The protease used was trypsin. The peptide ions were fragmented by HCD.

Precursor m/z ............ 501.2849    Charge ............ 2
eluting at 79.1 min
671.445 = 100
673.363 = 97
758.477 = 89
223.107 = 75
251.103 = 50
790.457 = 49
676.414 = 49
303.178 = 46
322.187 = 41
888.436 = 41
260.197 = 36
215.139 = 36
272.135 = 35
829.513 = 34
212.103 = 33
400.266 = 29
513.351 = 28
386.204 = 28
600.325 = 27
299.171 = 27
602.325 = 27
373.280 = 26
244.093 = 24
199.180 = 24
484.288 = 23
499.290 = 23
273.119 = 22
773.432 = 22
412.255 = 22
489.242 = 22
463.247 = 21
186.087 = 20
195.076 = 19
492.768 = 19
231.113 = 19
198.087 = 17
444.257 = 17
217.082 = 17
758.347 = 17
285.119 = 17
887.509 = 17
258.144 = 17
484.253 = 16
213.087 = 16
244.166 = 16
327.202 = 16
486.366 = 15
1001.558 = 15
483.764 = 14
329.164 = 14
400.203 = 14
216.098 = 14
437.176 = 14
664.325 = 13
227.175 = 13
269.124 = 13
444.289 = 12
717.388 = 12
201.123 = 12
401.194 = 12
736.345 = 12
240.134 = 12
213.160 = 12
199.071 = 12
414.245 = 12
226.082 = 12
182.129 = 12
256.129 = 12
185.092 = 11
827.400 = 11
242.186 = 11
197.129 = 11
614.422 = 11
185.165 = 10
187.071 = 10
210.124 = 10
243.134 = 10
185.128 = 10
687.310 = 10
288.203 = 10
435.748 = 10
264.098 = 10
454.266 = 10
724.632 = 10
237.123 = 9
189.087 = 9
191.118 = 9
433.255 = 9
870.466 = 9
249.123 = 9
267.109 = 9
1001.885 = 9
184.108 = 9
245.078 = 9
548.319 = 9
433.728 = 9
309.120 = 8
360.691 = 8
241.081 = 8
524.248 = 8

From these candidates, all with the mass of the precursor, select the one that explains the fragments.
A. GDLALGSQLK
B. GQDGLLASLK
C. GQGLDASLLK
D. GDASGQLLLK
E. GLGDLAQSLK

D. Matched b and y ions stand at 2 for A, 2 for B, 3 for C, 8 for D and 1 for E.

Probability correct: 99%
Peak assignments:
a3	216.098
b3-18	226.082
y2-18	242.186
b3	244.093
y2	260.197
y3	373.280
y4	486.366
p-17^2	492.768
y5	614.422
y6	671.445
y7	758.477
y8	829.513
p	1001.558